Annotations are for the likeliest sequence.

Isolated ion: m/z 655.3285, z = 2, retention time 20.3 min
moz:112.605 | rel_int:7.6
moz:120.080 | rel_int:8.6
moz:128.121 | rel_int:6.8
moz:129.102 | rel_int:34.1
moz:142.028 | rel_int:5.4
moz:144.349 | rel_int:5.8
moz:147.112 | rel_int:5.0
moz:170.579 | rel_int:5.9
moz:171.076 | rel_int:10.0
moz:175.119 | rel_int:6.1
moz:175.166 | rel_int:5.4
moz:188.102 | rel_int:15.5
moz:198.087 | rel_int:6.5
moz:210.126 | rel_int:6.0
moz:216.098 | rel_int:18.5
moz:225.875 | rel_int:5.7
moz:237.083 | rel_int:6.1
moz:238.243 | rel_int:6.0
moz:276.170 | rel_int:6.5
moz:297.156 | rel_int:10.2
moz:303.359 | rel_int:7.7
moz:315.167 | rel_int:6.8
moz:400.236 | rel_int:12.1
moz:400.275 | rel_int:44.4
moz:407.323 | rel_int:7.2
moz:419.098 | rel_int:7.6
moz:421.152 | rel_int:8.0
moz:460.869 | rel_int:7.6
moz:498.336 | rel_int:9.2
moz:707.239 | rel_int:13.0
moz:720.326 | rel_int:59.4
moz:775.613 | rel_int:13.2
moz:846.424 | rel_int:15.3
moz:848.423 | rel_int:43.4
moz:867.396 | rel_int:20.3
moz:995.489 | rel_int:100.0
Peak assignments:
* 147.112 = y1+
* 720.326 = y6+
* 848.423 = y7+
* 995.489 = y8+
* 216.098 = b2+
* 315.167 = b3+
* 129.102 = y1-H2O+
* 198.087 = b2-H2O+
* 297.156 = b3-H2O+
* 188.102 = a2+
* 276.170 = int(FK)
* 120.080 = imm(F)
Best match: NTVFKPHESTK and a sodium ion in place of a proton (+21.982 Da), position not fixed by the fragments, probability 90%
Source protein: Ig domain-containing protein (C4Q5U5)
Protein positions: 193-203
Protein's organism: Schistosoma mansoni
Observed mass: 1308.642 Da

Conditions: The sample material stems from Schistosoma mansoni. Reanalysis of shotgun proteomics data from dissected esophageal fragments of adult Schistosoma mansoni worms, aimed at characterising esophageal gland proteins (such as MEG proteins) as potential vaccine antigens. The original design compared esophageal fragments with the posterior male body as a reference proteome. Recorded for this sample: material: esophageal fragment of adult worm; time: adult, 45 days after mouse infection. Proteins were digested with trypsin. Run on Q Exactive HF.